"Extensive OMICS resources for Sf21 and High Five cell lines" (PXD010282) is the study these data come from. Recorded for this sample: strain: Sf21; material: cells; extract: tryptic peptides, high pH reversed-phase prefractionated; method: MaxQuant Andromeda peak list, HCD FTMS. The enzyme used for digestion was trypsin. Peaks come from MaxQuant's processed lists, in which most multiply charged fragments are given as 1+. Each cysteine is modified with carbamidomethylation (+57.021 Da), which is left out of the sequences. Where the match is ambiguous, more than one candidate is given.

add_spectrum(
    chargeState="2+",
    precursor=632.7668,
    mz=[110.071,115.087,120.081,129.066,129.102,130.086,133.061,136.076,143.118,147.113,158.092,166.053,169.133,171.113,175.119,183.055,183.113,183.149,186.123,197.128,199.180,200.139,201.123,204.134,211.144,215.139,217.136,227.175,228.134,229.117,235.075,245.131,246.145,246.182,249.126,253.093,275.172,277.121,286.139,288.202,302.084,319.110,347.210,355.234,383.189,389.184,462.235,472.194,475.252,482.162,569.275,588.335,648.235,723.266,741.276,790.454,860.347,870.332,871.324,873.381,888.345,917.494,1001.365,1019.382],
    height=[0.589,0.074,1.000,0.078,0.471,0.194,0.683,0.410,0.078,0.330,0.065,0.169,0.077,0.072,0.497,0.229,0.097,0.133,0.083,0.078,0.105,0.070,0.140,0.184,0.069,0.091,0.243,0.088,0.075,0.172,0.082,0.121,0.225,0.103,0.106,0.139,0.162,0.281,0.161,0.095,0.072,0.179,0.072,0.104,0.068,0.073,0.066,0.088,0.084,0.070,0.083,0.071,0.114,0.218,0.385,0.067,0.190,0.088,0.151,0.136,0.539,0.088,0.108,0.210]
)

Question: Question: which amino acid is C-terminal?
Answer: Asparagine (N)

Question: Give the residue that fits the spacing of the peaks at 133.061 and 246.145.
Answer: A difference of 113.084 is observed; it matches leucine or isoleucine (L/I), residue mass 113.084.

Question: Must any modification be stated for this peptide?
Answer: No, none to report.

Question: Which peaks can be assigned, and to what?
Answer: 110.071 (H immonium) | 120.081 (F immonium) | 133.061 (y1) | 228.134 (y2-H2O) | 229.117 (y2-NH3) | 246.145 (y2) | 253.093 (b2) | 482.162 (b4) | 723.266 (b7-H2O) | 741.276 (b7) | 860.347 (a8) | 870.332 (b8-H2O) | 871.324 (b8-NH3) | 888.345 (b8) | 1019.382 (b9)

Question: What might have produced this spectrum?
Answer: HDDNTTGFMIN
ID confidence: confident, 99%

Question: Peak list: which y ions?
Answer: y1 and y2.

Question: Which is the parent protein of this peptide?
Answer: SFRICE_009650 (SFRICE_009650, A0A2H1WV81, Spodoptera frugiperda), residues 771 to 781 (shared; other genes: 1).

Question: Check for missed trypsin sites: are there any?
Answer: None were missed.